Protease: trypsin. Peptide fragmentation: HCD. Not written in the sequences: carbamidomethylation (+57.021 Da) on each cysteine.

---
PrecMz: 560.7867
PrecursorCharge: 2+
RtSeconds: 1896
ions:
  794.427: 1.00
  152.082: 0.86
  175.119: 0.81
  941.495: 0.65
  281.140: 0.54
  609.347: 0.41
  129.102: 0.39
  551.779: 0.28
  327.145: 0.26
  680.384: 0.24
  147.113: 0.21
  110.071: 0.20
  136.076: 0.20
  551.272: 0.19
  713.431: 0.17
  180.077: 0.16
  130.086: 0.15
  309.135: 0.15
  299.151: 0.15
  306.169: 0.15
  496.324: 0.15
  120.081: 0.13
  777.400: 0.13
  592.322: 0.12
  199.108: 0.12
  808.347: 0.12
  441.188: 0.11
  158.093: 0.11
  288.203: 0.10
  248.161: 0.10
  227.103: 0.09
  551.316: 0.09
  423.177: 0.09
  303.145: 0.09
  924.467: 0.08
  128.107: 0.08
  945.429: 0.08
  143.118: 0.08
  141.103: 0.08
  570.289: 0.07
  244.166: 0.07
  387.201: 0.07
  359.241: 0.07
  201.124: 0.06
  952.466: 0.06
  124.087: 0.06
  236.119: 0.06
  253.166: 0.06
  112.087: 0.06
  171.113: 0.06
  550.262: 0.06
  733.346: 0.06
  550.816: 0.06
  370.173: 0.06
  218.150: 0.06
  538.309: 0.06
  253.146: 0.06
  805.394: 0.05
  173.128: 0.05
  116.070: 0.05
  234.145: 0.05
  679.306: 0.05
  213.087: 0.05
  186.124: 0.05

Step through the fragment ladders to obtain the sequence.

For precursor m/z 560.7867 and charge 2+: neutral mass 1119.559 Da.

The y series is read from the C-terminus and starts from water plus a proton (19.018):
y1 175.119: +156.101 = R
y2 288.203: +113.084 = L/I
y? 609.347: +321.144 = a gap of unknown composition
y? 680.384: +71.037 = A
y? 794.427: +114.043 = N
y? 941.495: +147.068 = F
Remainder from the last y ion to MH+: 179.07 = H with the terminal +42.01

The b series is read from the N-terminus and starts from a proton (1.007):
b1 180.077: +179.070 = H with the terminal +42.01
b2 327.145: +147.068 = F
b3 441.188: +114.043 = N

What the steps support is (ac)-HFNA[gap 321.144]LR; they leave the rest open. Leu and Ile weigh the same, so both are written L.

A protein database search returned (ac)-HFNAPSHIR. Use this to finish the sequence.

PSH weighs 321.144, for the gap of 321.144.
The whole peptide comes to 1119.557 Da, against 1119.559 measured.

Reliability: 0.99
Annotated peaks:
- y7, 794.427
- a1, 152.082
- y1, 175.119
- y8, 941.495
- y5, 609.347
- parent-H2O²⁺, 551.779
- b2, 327.145
- y6, 680.384
- imm. H, 110.071
- b1, 180.077
- b2-H2O, 309.135
- a2, 299.151
- imm. F, 120.081
- y7-NH3, 777.400
- y5-NH3, 592.322
- b3, 441.188
- y1-NH3, 158.093
- y2, 288.203
- b3-H2O, 423.177
- y8-NH3, 924.467
- imm. R-NH3, 112.087
- internal NAPS, 370.173